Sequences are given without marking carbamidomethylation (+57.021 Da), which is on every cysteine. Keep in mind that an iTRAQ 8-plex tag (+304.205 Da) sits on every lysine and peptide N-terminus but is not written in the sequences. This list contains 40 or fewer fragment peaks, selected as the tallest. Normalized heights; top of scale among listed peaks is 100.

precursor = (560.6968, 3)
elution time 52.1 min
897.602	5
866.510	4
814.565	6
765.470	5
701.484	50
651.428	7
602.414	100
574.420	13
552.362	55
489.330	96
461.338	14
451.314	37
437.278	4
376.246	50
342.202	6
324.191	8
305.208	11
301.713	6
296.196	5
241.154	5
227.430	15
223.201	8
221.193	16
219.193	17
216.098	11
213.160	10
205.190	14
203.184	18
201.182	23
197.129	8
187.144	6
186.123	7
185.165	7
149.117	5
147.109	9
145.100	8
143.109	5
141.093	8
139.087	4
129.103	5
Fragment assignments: 602.414 = b3 | 489.330 = b2 | 552.362 = y2 | 376.246 = b1 | 701.484 = b4 | 451.314 = y1 | 461.338 = a2 | 574.420 = a3 | 216.098 = internal TN | 305.208 = whole tag | 213.160 = internal IV | 651.428 = y3 | 185.165 = internal IV-28 | 814.565 = b5 | 765.470 = y4 | 897.602 = b6-18 | 866.510 = y5
Proposed sequence: ALIVLTNVTK (confidence 99%)
Mods: only the fixed ones
Elemental formula: C63[13C]14H138N18[15N]2O20
Mass error: -7.2 ppm
Explained intensity: 69%
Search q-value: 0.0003
Protein: Motile sperm domain-containing protein 2 (MOSPD2, A0A452E6N5)
Residues: 354-363
Organism: Capra hircus

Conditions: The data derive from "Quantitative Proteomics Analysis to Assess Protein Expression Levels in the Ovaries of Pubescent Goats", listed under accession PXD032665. This sample is of Capra hircus origin. Recorded for this sample: strain: Anhui white goat; material: ovary; itraq mix: prepubertal and pubertal ovaries. Digestion of the proteins employed trypsin. Instrument | Q Exactive HF.